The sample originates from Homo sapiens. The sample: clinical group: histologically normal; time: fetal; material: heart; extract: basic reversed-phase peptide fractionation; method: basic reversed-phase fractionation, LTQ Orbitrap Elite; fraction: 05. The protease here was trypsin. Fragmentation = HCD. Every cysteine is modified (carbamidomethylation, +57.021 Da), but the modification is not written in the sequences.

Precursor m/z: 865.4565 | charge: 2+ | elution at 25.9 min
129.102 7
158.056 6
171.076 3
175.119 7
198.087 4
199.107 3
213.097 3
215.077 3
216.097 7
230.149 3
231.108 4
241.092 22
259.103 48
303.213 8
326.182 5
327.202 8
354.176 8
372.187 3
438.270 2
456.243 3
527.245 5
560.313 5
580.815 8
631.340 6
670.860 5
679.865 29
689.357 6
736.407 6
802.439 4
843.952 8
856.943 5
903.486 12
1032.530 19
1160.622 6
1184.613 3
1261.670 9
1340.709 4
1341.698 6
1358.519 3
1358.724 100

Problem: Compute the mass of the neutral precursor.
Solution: The neutral mass is 1728.898 Da, from (m/z − 1.00728) × 2.

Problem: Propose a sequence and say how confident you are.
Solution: (+43.01)-NTLPTKETIEQEKR
Assignment confidence: 99%

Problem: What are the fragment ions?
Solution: 158.056 b1+ | 175.119 y1+ | 199.107 int PT | 230.149 int TK | 231.108 a2+ | 241.092 b2-H2O+ | 259.103 b2+ | 303.213 y2+ | 327.202 int PTK | 354.176 b3-H2O+ | 372.187 b3+ | 456.243 int PTKE | 560.313 y4+ | 580.815 y9++ | 631.340 y10++ | 670.860 y11-H2O++ | 679.865 y11++ | 689.357 y5+ | 736.407 y12++ | 802.439 y6+ | 856.943 p-NH3++ | 903.486 y7+ | 1032.530 y8+ | 1160.622 y9+ | 1261.670 y10+ | 1340.709 y11-H2O+ | 1341.698 y11-NH3+ | 1358.724 y11+

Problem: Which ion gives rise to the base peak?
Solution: The peak at m/z 1358.724 is assigned to y11+, which represents the last 11 residues (PTKETIEQEKR), charge 1+.